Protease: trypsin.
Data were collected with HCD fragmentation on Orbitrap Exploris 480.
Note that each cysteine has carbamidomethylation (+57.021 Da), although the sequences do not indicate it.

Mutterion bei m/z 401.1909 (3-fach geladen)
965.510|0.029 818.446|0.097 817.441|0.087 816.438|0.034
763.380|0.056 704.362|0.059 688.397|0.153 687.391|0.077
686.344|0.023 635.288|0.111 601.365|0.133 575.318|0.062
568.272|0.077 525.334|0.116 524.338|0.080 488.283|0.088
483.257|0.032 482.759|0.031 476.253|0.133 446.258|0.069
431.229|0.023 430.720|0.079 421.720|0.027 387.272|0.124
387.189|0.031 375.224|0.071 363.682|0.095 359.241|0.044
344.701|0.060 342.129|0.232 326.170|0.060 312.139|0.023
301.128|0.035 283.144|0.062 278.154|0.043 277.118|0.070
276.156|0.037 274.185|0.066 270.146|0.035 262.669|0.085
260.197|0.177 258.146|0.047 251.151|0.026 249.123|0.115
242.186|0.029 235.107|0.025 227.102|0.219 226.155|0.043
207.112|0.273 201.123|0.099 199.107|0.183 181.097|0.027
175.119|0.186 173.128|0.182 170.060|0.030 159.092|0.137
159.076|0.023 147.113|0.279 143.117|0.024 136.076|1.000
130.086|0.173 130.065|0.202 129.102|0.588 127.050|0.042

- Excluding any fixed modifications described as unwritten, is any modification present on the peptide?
  No, none to report.

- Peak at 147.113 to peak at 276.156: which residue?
  gap=129.043; residue=glutamate (E); residue mass=129.043

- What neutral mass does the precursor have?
  Neutral mass = 3 × (m/z − 1.00728) = 1200.551 Da.

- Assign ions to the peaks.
    129.102 y1-H2O
  130.086 y1-NH3
  147.113 y1
  199.107 a2
  227.102 b2
  258.146 y2-H2O
  276.156 y2
  342.129 b3
  387.189 y3-H2O
  421.720 y7-H2O²⁺
  430.720 y7²⁺
  635.288 y5
  763.380 y6

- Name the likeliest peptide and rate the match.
  1. PEDPKTEEEK: 0.99

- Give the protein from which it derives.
  Isocitrate dehydrogenase [NADP] (icdA, Q1LGX5), residues 113 to 122.